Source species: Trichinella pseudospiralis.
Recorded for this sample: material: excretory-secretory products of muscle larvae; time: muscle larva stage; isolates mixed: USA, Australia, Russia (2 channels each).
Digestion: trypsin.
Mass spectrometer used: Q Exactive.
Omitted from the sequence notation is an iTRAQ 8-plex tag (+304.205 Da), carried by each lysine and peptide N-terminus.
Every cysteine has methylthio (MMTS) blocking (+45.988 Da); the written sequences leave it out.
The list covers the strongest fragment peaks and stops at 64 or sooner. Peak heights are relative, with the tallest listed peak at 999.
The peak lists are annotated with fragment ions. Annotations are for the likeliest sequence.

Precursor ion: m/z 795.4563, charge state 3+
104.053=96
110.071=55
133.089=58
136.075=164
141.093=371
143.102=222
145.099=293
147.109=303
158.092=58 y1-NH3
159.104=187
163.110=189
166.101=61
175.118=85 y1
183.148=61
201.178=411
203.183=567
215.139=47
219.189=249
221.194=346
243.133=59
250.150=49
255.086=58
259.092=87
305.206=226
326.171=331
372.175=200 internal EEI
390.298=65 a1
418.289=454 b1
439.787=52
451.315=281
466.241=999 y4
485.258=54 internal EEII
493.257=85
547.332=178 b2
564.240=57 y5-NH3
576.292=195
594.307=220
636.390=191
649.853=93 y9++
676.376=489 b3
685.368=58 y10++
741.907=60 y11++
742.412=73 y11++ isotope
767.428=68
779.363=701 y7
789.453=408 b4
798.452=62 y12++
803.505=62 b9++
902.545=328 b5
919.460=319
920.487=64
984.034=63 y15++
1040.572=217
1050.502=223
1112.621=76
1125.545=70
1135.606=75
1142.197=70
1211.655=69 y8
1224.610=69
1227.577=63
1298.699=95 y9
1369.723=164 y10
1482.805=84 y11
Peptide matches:
  LEEIIIASKPTN(+0.98)GFSR (prob. 98%)
Elemental formula: C93[13C]14H178N26[15N]2O32
Calculated monoisotopic mass: 2383.3572 Da
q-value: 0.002
Observed mass: 2383.347 Da
Residues the ladder does not order: P10-N12, G13-S15